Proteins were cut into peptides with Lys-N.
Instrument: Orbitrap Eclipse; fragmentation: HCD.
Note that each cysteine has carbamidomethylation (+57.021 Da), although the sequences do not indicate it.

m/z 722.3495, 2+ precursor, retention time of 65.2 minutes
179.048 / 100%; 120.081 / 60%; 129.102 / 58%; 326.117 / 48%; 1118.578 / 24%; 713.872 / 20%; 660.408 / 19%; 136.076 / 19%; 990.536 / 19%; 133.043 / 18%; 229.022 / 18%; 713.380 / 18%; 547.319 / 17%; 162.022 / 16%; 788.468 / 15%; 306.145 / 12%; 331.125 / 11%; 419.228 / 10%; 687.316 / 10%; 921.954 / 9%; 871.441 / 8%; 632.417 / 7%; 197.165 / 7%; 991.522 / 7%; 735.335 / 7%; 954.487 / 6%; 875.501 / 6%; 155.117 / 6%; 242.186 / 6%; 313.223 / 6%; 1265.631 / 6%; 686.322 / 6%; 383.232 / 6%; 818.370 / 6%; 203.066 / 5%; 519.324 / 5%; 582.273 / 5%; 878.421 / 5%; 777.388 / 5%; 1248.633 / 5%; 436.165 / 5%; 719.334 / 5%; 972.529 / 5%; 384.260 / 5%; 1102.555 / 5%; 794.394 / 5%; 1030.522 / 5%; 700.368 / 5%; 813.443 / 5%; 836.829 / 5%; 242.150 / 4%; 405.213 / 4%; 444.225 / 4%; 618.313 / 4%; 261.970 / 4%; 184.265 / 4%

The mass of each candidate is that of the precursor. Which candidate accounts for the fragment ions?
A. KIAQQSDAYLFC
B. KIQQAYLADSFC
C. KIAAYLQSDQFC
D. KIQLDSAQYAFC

Choose C, KIAAYLQSDQFC. b and y ions matched in the spectrum: 6 for A, 5 for B, 12 for C and 5 for D.

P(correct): 99%
Labelled peaks: 179.05 [y1+], 120.08 [imm(F)], 326.12 [y2+], 1118.58 [b10+], 660.41 [b6+], 136.08 [imm(Y)], 990.54 [b9+], 133.04 [imm(C(cam))], 547.32 [b5+], 788.47 [b7+], 306.15 [internal AAY], 331.13 [internal QSD], 419.23 [internal IAAY], 875.50 [b8+], 242.19 [b2+], 313.22 [b3+], 1265.63 [b11+], 203.07 [internal SD], 1248.63 [b11-NH3+], 436.17 [y3-H2O+], 972.53 [b9-H2O+], 384.26 [b4+], 242.15 [internal LQ], 405.21 [internal YLQ]